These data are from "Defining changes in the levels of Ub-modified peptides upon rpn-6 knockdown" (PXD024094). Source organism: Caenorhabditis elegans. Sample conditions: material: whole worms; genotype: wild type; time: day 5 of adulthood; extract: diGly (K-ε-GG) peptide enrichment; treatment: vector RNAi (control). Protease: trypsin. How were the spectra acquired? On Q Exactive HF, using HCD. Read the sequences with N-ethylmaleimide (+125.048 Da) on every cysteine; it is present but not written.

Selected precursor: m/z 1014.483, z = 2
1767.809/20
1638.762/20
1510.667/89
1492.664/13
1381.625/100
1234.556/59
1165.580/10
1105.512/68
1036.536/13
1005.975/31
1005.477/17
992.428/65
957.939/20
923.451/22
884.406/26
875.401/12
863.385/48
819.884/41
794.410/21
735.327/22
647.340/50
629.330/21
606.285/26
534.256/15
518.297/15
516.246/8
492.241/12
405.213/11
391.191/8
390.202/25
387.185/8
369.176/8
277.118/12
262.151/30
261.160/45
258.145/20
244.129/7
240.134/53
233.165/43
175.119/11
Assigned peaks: y1 = 175.119; y2 = 262.151; y3 = 391.191; y4 = 492.241; y5 = 606.285; y6 = 735.327; y7 = 863.385; y8 = 992.428; y9 = 1105.512; y10 = 1234.556; y11 = 1381.625; y12 = 1510.667; y13 = 1638.762; y13^2+ = 819.884; y14 = 1767.809; y14^2+ = 884.406; y15^2+ = 957.939; b2 = 261.160; b3 = 390.202; b4 = 518.297; b5 = 647.340; b6 = 794.410; b7 = 923.451; b8 = 1036.536; b9 = 1165.580; y12-18 = 1492.664; b5-18 = 629.330; b14-17^2+ = 875.401; a2 = 233.165; precursor-18^2+ = 1005.477; precursor-17^2+ = 1005.975; internal EK-18 = 240.134; internal EK = 258.145; internal FE = 277.118; internal EKE-18 = 369.176; internal EKE = 387.185; internal FEK = 405.213; internal FEKE = 534.256
Plausible peptides:
1. IFEKEFELEQENTESR (confidence 99%)
Modified residues: none
Intensity explained: 99%
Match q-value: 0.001